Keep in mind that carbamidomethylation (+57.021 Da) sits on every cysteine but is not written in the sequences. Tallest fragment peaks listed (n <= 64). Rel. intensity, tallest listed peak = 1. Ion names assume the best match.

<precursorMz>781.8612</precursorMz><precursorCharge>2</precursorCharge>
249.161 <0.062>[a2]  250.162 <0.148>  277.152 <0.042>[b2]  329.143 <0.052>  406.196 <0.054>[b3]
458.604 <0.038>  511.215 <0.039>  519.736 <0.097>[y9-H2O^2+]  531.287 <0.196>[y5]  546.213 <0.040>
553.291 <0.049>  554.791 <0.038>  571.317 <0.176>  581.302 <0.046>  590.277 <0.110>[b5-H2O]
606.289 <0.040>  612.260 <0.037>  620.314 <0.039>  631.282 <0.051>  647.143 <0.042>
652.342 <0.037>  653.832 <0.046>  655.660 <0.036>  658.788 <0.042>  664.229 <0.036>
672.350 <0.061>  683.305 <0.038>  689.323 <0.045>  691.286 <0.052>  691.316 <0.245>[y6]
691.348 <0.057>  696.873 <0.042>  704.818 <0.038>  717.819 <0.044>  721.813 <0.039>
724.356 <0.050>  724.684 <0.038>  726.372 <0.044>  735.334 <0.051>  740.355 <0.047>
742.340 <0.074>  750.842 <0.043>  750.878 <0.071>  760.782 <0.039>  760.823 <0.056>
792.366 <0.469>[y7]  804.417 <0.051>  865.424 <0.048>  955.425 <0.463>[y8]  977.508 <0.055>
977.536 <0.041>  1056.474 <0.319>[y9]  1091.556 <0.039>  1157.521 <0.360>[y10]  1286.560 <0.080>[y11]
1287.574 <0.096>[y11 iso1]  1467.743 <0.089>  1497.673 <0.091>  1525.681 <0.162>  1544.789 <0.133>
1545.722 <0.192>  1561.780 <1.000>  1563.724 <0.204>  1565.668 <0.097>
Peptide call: YLETTYTCSPATR (secure)
Theoretical neutral mass: 1561.7083 Da
Mass error: -0.3 ppm
Bonds covered: 7 of 12
Protein: Rhamnose binding lectin STL2 (LOC110514612, A0A8C7LXP4)
Residues: 112-124
Neutral mass: 1561.708 Da
Order not shown by the fragments: Y1-L2, S9-R13

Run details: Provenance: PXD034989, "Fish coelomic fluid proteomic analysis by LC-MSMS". Proteolytic enzyme: trypsin. MS/MS acquired on timsTOF Pro.